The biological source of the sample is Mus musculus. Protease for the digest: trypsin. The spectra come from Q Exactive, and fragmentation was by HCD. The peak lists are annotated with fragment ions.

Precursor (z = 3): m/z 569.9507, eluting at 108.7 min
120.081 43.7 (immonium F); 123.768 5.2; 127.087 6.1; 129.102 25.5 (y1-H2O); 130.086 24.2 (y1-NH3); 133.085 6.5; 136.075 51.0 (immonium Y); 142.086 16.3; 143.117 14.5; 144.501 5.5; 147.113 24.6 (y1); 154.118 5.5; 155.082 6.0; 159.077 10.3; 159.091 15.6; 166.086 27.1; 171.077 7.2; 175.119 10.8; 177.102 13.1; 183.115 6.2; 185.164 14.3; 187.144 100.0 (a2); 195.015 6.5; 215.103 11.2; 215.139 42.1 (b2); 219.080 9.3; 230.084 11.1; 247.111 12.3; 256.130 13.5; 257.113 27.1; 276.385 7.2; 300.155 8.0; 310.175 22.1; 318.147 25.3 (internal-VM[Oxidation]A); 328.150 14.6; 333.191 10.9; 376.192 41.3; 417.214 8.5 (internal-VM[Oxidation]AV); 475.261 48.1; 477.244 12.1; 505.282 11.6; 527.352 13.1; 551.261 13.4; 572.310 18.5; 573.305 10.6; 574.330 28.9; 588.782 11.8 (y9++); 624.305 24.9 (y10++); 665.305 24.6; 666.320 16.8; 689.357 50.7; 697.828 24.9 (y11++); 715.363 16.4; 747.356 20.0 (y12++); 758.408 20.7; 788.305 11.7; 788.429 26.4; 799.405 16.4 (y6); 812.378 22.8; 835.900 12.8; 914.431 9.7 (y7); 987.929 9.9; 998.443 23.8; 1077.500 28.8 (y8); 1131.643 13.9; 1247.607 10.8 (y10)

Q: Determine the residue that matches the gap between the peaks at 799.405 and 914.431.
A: The residue matching the gap of 115.026 is aspartate (D), residue mass 115.027.

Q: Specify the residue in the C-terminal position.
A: Lysine [K].

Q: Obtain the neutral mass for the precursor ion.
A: 1706.830 Da, obtained as 3 × (m/z − 1.00728).

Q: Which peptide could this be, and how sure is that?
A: TLVM[Oxidation]AVYDFDRFSK [99%]

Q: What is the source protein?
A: Synaptotagmin-1 (Syt1, P46096), residues 223 to 236.

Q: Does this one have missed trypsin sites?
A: It contains 1, located after R11.

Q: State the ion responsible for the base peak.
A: m/z 187.144: a2, the first 2 residues (TL), charge 1+, minus CO.